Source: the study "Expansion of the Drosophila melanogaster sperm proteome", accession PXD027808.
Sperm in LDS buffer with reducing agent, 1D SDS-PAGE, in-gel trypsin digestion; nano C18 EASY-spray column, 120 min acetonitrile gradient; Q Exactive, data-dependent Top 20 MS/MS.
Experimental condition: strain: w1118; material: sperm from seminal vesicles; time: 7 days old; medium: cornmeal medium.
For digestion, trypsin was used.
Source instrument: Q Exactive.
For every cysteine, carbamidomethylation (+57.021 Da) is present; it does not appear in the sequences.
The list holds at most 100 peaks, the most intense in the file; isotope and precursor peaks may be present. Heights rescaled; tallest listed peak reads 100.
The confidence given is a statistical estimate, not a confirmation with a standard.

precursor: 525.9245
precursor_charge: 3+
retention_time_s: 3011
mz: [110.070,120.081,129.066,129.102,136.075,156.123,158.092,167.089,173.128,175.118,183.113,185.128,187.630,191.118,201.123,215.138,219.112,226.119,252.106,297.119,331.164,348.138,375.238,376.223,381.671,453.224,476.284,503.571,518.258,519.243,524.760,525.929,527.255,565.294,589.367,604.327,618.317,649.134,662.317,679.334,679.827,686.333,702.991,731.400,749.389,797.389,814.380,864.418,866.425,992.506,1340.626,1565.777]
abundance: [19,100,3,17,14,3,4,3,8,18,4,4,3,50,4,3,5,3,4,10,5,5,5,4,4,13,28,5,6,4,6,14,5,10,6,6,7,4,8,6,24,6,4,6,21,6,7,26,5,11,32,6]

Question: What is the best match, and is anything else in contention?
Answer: AFNNHKDCLTLSR
Estimated probability: 0.90

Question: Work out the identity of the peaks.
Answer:
m/z 110.070: imm. H
m/z 120.081: imm. F
m/z 158.092: y1-NH3
m/z 173.128: internal LS-CO
m/z 175.118: y1
m/z 183.113: internal LS-H2O
m/z 191.118: a2
m/z 201.123: internal LS
m/z 215.138: internal LT
m/z 219.112: b2
m/z 252.106: internal NH
m/z 375.238: y3
m/z 453.224: y11(3+)
m/z 476.284: y4
m/z 525.929: prec(3+)
m/z 565.294: y9(2+)
m/z 589.367: y5
m/z 679.334: y11(2+)
m/z 731.400: y6-H2O
m/z 749.389: y6
m/z 864.418: y7
m/z 992.506: y8
m/z 1340.626: y11-NH3